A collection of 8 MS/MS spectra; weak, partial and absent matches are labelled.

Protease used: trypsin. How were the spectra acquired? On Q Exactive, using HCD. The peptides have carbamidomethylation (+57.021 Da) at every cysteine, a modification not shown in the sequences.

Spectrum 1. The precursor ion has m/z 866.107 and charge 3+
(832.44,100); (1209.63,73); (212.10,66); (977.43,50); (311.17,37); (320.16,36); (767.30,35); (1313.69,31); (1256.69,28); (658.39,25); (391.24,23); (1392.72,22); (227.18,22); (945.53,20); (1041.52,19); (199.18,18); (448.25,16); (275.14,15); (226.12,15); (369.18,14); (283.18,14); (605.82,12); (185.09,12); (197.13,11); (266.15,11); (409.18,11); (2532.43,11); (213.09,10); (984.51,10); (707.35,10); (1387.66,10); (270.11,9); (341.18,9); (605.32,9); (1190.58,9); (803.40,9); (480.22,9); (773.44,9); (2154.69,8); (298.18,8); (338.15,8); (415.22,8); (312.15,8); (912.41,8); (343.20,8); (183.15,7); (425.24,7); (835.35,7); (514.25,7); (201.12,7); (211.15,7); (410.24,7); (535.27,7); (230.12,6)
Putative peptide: AEHAADGDPLPNVVPAGPDNPLGPFK as its M+1 isotope (0.90)
Measured neutral mass: 2595.299 Da (M+1 peak)
Annotated peaks:
  1209.63 y12
  977.43 b10
  311.17 PNV internal
  767.30 b8
  658.39 y6
  391.24 y3
  1041.52 y10
  448.25 y4
  226.12 PAG internal
  605.82 y12++ M+1
  409.18 b4
  984.51 y9
  270.11 GDP internal
  605.32 y12++
  480.22 b5
  338.15 b3
  410.24 PNVV internal

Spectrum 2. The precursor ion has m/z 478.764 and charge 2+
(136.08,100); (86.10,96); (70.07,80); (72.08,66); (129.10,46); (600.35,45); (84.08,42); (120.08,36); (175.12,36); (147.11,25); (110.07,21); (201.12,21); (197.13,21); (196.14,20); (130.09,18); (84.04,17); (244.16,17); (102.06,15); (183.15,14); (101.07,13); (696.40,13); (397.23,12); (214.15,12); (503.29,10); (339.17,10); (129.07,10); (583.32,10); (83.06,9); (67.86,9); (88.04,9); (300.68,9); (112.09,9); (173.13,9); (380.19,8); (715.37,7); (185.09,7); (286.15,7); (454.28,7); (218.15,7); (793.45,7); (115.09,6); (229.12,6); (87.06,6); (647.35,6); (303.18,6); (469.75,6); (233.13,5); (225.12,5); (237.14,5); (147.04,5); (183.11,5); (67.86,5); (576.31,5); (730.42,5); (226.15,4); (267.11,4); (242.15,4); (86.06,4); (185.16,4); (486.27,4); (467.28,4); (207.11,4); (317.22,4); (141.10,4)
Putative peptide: YPLEHVAK (0.98)
Measured neutral mass: 955.513 Da
Annotated peaks:
  136.08 imm(Y)
  86.10 imm(L/I)
  70.07 imm(P)
  72.08 imm(V)
  129.10 y1-H2O
  84.08 imm(K-NH3)
  147.11 y1
  110.07 imm(H)
  201.12 y2-NH3
  130.09 y1-NH3
  84.04 imm(E-H2O)
  102.06 imm(E)
  696.40 y6
  397.23 y7++
  583.32 y5
  380.19 LEH internal
  454.28 y4
  218.15 y2
  793.45 y7
  647.35 PLEHVA internal
  469.75 precursor-H2O++
  233.13 a2
  237.14 HV internal
  576.31 PLEHV internal
  267.11 EH internal
  317.22 y3

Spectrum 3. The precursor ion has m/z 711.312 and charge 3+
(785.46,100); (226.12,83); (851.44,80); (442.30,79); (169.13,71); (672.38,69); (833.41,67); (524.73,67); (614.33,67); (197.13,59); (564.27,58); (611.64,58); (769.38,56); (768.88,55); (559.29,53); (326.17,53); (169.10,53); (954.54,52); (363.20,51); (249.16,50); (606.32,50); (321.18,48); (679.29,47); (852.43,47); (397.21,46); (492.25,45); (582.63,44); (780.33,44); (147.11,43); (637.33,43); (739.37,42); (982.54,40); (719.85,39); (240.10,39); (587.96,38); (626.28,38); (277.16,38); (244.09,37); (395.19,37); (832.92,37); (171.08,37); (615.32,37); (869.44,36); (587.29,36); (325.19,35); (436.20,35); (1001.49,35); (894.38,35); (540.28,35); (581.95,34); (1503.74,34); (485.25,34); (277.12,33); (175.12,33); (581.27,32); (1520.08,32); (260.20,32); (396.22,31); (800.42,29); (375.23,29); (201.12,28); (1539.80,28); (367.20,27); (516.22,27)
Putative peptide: TDPVEAFAFEENTDGADSSK as its M+2 isotope (0.90)
Measured neutral mass: 2130.914 Da (M+2 peak)
Annotated peaks:
  564.27 y6
  321.18 y3
  679.29 y7
  780.33 y8
  147.11 y1
  395.19 b4-H2O
  436.20 y4
  894.38 y9

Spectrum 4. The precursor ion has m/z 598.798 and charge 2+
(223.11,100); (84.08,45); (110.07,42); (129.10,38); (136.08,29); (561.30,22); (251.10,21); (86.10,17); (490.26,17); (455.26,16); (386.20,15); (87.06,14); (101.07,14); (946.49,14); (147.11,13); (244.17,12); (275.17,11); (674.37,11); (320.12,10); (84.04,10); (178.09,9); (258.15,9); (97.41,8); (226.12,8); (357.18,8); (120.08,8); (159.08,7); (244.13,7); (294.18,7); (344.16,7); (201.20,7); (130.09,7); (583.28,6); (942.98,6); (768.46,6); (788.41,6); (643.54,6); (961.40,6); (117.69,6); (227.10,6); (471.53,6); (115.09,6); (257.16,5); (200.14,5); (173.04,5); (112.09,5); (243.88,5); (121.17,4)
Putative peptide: SYSANLASQQK (0.99)
Measured neutral mass: 1195.581 Da
Annotated peaks:
  223.11 a2
  84.08 imm(K-NH3)
  129.10 y1-H2O
  136.08 imm(Y)
  561.30 y5
  251.10 b2
  86.10 imm(L/I)
  490.26 y4
  386.20 y3-NH3
  87.06 imm(N)
  101.07 imm(Q)
  946.49 y9
  147.11 y1
  275.17 y2
  674.37 y6
  320.12 b3-H2O
  84.04 imm(Q-NH3)
  258.15 y2-NH3
  159.08 SA internal
  344.16 SQQ internal
  130.09 y1-NH3
  788.41 y7
  257.16 y2-H2O

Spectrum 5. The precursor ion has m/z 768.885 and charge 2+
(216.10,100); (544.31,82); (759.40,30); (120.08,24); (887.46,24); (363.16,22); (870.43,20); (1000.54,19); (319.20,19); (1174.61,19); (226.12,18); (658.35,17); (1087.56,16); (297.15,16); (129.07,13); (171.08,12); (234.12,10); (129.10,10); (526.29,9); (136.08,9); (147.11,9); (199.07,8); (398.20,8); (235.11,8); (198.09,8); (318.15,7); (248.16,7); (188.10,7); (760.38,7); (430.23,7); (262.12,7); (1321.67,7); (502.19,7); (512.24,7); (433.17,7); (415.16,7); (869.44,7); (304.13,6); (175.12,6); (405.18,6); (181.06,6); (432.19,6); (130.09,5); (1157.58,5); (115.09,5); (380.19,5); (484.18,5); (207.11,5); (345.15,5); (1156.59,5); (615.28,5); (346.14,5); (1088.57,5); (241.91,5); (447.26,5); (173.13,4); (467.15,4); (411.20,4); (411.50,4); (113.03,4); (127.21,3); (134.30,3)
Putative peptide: no reliable match
Measured neutral mass: 1535.755 Da

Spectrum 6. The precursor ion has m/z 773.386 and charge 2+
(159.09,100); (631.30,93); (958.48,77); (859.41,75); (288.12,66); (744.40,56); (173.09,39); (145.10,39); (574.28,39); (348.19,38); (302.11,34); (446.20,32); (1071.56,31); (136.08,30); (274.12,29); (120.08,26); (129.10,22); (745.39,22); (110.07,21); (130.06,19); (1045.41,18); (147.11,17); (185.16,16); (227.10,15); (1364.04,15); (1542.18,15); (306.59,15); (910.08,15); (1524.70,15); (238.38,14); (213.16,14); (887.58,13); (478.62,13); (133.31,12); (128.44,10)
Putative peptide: TADWLVDLGPEGGSK as its M+1 isotope (0.99)
Measured neutral mass: 1544.757 Da (M+1 peak)
Annotated peaks:
  159.09 imm(W)
  631.30 y7
  958.48 y10
  859.41 y9
  288.12 b3
  173.09 b2
  145.10 a2
  574.28 y6
  348.19 y4
  302.11 DW internal
  1071.56 y11
  274.12 DW-CO internal
  129.10 y1-H2O
  147.11 y1
  185.16 LV-CO internal
  227.10 PE internal
  213.16 LV internal

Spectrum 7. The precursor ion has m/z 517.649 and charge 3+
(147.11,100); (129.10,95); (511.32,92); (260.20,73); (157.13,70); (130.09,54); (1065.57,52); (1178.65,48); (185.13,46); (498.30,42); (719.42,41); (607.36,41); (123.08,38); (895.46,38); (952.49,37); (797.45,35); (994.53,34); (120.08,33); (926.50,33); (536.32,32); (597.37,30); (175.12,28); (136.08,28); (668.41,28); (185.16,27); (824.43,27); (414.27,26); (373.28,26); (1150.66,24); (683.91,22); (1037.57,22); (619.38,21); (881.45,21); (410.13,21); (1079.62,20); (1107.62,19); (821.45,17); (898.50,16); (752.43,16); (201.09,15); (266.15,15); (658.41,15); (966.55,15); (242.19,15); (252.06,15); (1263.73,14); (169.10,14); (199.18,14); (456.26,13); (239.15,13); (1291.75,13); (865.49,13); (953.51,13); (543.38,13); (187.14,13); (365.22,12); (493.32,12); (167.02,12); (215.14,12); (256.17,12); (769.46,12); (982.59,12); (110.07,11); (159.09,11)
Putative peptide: IAEVRPQVN(deam)GIILK (0.99)
Measured neutral mass: 1549.925 Da
Annotated peaks:
  147.11 y1
  129.10 y1-H2O
  260.20 y2
  157.13 a2
  130.09 y1-NH3
  1065.57 b10
  1178.65 b11
  185.13 b2
  719.42 y13++
  373.28 y3
  1150.66 a11
  683.91 y12++
  1037.57 a10
  619.38 y11++
  658.41 y6
  242.19 y2-H2O
  456.26 AEVR internal
  543.38 y5
  187.14 y3++
  982.59 y9

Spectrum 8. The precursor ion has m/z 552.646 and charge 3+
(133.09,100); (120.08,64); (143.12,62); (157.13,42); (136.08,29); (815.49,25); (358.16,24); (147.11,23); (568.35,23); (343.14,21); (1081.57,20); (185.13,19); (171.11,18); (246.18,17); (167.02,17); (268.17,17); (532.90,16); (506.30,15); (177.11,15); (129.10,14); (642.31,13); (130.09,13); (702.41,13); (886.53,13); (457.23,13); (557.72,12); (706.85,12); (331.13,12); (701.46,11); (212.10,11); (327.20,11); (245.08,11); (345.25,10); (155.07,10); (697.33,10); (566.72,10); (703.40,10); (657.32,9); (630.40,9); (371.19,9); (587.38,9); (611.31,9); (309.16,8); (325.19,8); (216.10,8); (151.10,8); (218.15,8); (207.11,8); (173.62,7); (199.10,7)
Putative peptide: GLGGSDAVLALDE(me)VVVK (0.80); GLGGSDAVLALD(me)EVVVK (0.05)
Localization is not certain.
Measured neutral mass: 1654.916 Da
Annotated peaks, taking the likeliest candidate:
  143.12 a2
  815.49 y7
  358.16 DE(me)V internal
  147.11 y1
  171.11 b2
  246.18 y2
  129.10 y1-H2O
  130.09 y1-NH3
  702.41 y6
  886.53 y8
  457.23 DE(me)VV internal
  331.13 GSDA internal
  345.25 y3
  657.32 b8
  587.38 y5